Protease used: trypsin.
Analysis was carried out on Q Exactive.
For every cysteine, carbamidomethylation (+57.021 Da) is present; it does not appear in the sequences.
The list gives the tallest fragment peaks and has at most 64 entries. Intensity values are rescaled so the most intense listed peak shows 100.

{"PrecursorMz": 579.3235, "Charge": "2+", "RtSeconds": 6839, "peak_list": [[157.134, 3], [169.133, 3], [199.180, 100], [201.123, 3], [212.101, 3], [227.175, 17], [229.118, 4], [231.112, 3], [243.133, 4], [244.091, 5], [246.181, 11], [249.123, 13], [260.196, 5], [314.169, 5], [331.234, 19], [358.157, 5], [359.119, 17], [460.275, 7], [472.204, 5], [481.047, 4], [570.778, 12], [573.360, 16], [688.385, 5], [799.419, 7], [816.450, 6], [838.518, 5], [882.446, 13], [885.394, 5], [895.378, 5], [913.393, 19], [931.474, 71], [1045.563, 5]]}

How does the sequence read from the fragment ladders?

The neutral mass calculated from the precursor m/z 579.3235 and charge 2+ is 1156.632 Da.

y series, read from the C-terminus, starting from water plus a proton (19.018):
y2 260.196: +241.178 = a gap consistent with K + L/I
y3 331.234: +71.038 = A
y4 460.275: +129.041 = E
y5 573.360: +113.085 = L/I
y6 688.385: +115.025 = D
y7 816.450: +128.065 = Q
y8 931.474: +115.024 = D
Mass difference, last y ion to MH+: 226.17 = a mass that would fit L/I + L/I

Combined: [226.17]DQDLEA[241.178]. These steps give only the mass of each gap. Leu and Ile weigh the same, so both are written L.

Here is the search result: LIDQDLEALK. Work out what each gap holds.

226.17 Da is LI, whose residues add up to 226.168.
241.178 Da is LK, whose residues add up to 241.179.
The peptide's calculated mass is 1156.634 Da.

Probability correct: 0.99
Matched peaks: 199.180 a2, 201.123 int ID-CO, 227.175 b2, 229.118 int ID, 243.133 int LE, 244.091 int DQ, 260.196 y2, 314.169 int LEA, 331.234 y3, 358.157 int DLE, 359.119 int DQD, 460.275 y4, 472.204 int IDQD, 573.360 y5, 688.385 y6, 799.419 y7-NH3, 816.450 y7, 931.474 y8